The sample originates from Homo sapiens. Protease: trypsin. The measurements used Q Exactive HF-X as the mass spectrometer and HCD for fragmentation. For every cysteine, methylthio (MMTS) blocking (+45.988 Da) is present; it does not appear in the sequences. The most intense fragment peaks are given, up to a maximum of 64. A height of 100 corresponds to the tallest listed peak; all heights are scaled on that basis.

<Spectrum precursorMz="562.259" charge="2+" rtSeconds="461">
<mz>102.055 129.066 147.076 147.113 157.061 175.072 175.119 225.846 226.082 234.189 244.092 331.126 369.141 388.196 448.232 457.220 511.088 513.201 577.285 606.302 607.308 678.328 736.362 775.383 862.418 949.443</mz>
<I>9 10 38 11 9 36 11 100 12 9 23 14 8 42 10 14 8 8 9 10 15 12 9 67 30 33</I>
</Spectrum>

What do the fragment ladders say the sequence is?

Precursor at m/z 562.259 and 2+, hence neutral mass 1122.503 Da.

For the y series, read from the C-terminus and start from water plus a proton (19.018):
y1 147.113: +128.095 = K
y? 577.285: +430.172 = an open gap
y? 678.328: +101.043 = T
y? 775.383: +97.055 = P
y? 862.418: +87.035 = S
y? 949.443: +87.025 = S
Remaining mass between the last y ion and MH+: 174.07 = a gap consistent with S + S

From these steps alone: [174.07]SSPT[430.172]K.

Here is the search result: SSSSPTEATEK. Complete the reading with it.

- SS: calculated 174.064, observed 174.07
- EATE: calculated 430.170, observed 430.172
Calculated mass 1122.504 Da; observed 1122.503 Da.

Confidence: 0.99
Annotated peaks: 102.055: imm. E; 147.076: a(2); 147.113: y(1); 157.061: b(2)-H2O; 175.072: b(2); 244.092: b(3)-H2O; 331.126: b(4)-H2O; 388.196: y(7)²⁺; 577.285: y(5); 678.328: y(6); 775.383: y(7); 862.418: y(8); 949.443: y(9)